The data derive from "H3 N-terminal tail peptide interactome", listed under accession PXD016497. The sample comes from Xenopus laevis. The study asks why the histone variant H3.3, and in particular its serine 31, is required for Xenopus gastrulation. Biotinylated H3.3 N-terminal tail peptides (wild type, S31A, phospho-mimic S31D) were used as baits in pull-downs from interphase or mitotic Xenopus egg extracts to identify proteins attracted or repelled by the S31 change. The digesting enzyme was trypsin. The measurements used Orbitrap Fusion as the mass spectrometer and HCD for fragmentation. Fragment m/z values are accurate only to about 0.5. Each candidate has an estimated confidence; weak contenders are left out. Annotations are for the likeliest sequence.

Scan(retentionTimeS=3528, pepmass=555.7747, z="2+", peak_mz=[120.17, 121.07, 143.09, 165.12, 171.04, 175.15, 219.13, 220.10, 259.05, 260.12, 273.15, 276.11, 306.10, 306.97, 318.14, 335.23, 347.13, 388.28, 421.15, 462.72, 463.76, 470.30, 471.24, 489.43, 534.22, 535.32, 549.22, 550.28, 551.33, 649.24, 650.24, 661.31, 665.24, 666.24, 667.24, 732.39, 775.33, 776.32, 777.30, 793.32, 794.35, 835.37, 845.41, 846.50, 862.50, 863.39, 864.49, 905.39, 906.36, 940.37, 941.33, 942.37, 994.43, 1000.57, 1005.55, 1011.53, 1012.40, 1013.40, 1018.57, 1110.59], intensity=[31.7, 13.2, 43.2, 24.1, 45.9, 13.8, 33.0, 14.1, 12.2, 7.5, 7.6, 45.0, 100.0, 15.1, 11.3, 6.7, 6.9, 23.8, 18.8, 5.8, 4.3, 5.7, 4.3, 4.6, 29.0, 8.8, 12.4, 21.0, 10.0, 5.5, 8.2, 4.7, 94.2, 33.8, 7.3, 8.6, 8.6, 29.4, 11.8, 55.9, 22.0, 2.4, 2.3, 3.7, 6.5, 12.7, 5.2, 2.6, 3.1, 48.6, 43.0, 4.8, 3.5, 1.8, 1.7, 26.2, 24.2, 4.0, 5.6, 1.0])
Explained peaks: 120.17 is imm(F), 143.09 is a2+, 171.04 is b2+, 175.15 is y1+, 306.10 is y2+, 318.14 is b3+, 388.28 is y6-H2O++, 421.15 is y3+, 534.22 is y4+, 535.32 is y4+ M+1, 549.22 is a5+, 665.24 is y5+, 666.24 is y5+ M+1, 775.33 is y6-H2O+, 776.32 is y6-NH3+, 777.30 is y6-NH3+ M+1, 793.32 is y6+, 794.35 is y6+ M+1, 940.37 is y7+, 994.43 is y8-NH3+, 1011.53 is y8+
Candidate: VAFQMIDMR
ID confidence: 99%
Modifications: none
Chemical formula: C48H79N13O13S2
Calculated mass: 1109.5362 Da
Mass error: -1.2 ppm
Share of listed intensity explained: 63%
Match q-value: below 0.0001
Protein: Formimidoyltransferase-cyclodeaminase (XELAEV_18044802mg, A0A974BZQ9)
Organism: Xenopus laevis
Measured neutral mass: 1109.535 Da
Order not shown by the fragments: none